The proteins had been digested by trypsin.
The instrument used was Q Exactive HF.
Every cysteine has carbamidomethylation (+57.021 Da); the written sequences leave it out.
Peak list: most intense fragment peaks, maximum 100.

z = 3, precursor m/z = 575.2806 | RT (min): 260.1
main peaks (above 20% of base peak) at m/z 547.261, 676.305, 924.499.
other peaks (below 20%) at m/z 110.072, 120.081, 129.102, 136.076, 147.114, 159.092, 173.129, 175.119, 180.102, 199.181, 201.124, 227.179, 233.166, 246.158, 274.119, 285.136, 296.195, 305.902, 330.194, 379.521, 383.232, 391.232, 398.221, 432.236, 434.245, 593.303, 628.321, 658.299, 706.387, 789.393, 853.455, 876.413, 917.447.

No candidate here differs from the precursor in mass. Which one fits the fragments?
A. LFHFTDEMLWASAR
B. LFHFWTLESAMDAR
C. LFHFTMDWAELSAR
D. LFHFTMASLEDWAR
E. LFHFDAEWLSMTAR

D
Matched b and y ion counts: 3 for A, 3 for B, 3 for C, 8 for D and 3 for E.

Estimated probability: 99%
Explained peaks: 676.305 [y5+], 547.261 [y4+], 432.236 [y3+], 876.413 [y7+], 789.393 [y6+], 917.447 [b8-H2O+], 658.299 [y5-H2O+], 398.221 [b3+], 628.321 [b5-H2O+], 120.081 [immonium F], 175.119 [y1+], 173.129 [SL-CO internal], 201.124 [SL internal], 285.136 [FH internal], 110.072 [immonium H], 233.166 [a2+], 246.158 [y2+], 159.092 [immonium W]